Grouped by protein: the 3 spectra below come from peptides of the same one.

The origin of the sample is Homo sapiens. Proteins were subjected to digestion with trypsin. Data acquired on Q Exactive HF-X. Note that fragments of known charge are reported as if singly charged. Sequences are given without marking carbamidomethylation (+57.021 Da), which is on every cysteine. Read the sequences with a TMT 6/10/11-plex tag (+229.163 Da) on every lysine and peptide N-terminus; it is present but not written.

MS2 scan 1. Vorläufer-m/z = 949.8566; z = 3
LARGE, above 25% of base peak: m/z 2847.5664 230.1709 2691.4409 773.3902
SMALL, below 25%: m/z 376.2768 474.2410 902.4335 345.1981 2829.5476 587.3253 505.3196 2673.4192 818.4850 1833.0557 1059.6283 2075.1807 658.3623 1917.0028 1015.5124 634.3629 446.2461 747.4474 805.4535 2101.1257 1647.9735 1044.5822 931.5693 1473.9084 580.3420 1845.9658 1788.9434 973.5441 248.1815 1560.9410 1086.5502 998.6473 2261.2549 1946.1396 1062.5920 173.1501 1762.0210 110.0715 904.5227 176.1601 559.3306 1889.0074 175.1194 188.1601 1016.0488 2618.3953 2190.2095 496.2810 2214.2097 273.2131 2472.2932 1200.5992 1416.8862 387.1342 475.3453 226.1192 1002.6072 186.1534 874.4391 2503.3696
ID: DELADEIANSSGKGALALEEK, probability 0.99
Assignments: intact tag = 230.1709, b(1) = 345.1981, y(1) = 376.2768, a(2) = 446.2461, b(2) = 474.2410, y(2) = 505.3196, a(3) = 559.3306, b(3) = 587.3253, y(3) = 634.3629, b(4) = 658.3623, y(4) = 747.4474, b(5) = 773.3902, y(5) = 818.4850, a(6) = 874.4391, b(6) = 902.4335, y(6) = 931.5693, y(7) = 1002.6072, b(7) = 1015.5124, y(8) = 1059.6283, b(8) = 1086.5502, b(9) = 1200.5992, y(9) = 1416.8862, y(10) = 1473.9084, y(11) = 1560.9410, y(12) = 1647.9735, y(13) = 1762.0210, b(13) = 1788.9434, y(14) = 1833.0557, b(14) = 1845.9658, a(15) = 1889.0074, b(15) = 1917.0028, y(15) = 1946.1396, y(16) = 2075.1807, b(17) = 2101.1257, y(17) = 2190.2095, b(18) = 2214.2097, y(18) = 2261.2549, b(20) = 2472.2932, y(20) = 2503.3696, prec = 2847.5664

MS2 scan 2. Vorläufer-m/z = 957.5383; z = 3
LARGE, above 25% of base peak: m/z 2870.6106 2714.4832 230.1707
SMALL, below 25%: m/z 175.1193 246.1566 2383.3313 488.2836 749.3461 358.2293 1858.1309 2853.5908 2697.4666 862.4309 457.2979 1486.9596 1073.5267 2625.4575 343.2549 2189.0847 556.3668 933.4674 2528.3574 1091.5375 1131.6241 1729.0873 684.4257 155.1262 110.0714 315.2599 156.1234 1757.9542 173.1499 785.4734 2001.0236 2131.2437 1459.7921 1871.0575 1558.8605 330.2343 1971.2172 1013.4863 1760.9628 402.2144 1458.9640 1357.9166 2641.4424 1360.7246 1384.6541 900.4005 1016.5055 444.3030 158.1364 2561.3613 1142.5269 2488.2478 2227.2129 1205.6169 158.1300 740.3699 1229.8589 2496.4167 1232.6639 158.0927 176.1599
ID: LTAKKQELEEICHDLEAR, probability 0.99
Assignments: imm H = 110.0714, y(1)-NH3 = 158.0927, y(1) = 175.1193, intact tag = 230.1707, y(2) = 246.1566, a(1) = 315.2599, b(1) = 343.2549, b(2) = 444.3030, y(4) = 488.2836, y(6) = 740.3699, y(7) = 900.4005, y(8) = 1013.4863, y(9) = 1142.5269, b(5) = 1229.8589, b(6) = 1357.9166, y(11) = 1384.6541, a(7) = 1458.9640, b(7) = 1486.9596, b(9) = 1729.0873, b(10) = 1858.1309, b(11) = 1971.2172, b(12) = 2131.2437, b(14) = 2383.3313, b(15) = 2496.4167, y(17) = 2528.3574, b(16) = 2625.4575, prec = 2870.6106

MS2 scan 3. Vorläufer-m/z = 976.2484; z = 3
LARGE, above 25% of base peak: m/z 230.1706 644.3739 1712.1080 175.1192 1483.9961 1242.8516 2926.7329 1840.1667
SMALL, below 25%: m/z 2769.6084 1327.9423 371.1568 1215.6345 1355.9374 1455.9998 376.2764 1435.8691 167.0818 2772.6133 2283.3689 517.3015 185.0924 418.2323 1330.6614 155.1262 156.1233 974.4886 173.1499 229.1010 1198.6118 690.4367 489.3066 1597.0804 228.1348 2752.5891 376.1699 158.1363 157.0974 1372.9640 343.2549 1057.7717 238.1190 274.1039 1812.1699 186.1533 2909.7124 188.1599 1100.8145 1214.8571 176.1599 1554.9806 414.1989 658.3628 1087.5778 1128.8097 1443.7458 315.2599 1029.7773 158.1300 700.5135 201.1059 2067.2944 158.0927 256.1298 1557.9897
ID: LKKANLQIDQINTDLNLER, probability 0.99
Assignments: y(1)-NH3 = 158.0927, y(1) = 175.1192, internal-NL = 228.1348, intact tag = 230.1706, a(1) = 315.2599, b(1) = 343.2549, y(5) = 644.3739, b(2) = 700.5135, y(8) = 974.4886, a(3) = 1029.7773, b(3) = 1057.7717, y(9) = 1087.5778, a(4) = 1100.8145, b(4) = 1128.8097, y(10)-NH3 = 1198.6118, a(5) = 1214.8571, y(10) = 1215.6345, b(5) = 1242.8516, a(6) = 1327.9423, y(11) = 1330.6614, b(6) = 1355.9374, y(12) = 1443.7458, a(7) = 1455.9998, b(7) = 1483.9961, b(8) = 1597.0804, b(9) = 1712.1080, a(10) = 1812.1699, b(10) = 1840.1667, b(12) = 2067.2944, b(14) = 2283.3689, prec = 2926.7329

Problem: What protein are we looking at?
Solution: Myosin-9 (MYH9, P35579).